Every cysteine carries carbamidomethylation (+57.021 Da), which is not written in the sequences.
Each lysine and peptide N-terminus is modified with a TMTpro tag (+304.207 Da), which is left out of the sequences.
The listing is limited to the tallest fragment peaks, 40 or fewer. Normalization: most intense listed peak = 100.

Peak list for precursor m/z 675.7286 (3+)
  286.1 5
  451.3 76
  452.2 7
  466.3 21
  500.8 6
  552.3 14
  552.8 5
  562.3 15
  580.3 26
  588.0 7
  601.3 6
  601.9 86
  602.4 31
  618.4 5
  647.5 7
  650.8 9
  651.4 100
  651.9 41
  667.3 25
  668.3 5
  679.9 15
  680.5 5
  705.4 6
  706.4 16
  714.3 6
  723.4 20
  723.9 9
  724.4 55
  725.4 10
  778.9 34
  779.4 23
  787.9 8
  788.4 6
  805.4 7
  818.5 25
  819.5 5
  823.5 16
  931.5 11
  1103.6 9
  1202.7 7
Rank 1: TDLAIIGDVVGSEK, probability 99%
Modified residues: only the fixed ones
Molecular formula: C77[13C]14H155N17[15N]4O29
Calculated mass: 2024.1651 Da
Error: -0.5 ppm
Matched intensity: 79%
Bonds covered: 9 of 13
Protein: Integrin-like protein (KY5_7577, A0A291QMC9)
Protein positions: 221-234
Taxon: Streptomyces formicae
Observed mass: 2024.164 Da
Order taken from the database: T1-A4, G7-D8
Fragment ions: 451.3: y1 +K, 580.3: y2 +E, 667.3: y3 +S, 724.4: y4 +G, 823.5: y5 +V, 705.4: b4, 818.5: b5 +I, 931.5: b6 +I, 466.3: b6++, 1103.6: b8 +GD, 552.3: b8++, 1202.7: b9 +V, 601.9: b9++, 651.4: b10++ +V, 679.9: b11++ +G, 723.4: b12++ +S, 787.9: b13++ +E, 562.3: y2-H2O, 706.4: y4-H2O, 805.4: y5-H2O, 714.3: b12-H2O++, 778.9: b13-H2O++, 452.2: y1 iso1, 668.3: y3 iso1, 725.4: y4 iso1, 819.5: b5 iso1

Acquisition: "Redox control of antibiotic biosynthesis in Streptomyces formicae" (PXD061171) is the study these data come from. The sample material stems from Streptomyces formicae. The sample: material: whole-cell biomass; medium: SFM agar; time: 5 days growth. Cleaved with trypsin. These are CID spectra acquired on Orbitrap Eclipse. Fragment masses are of low resolution, good to about 0.5 m/z.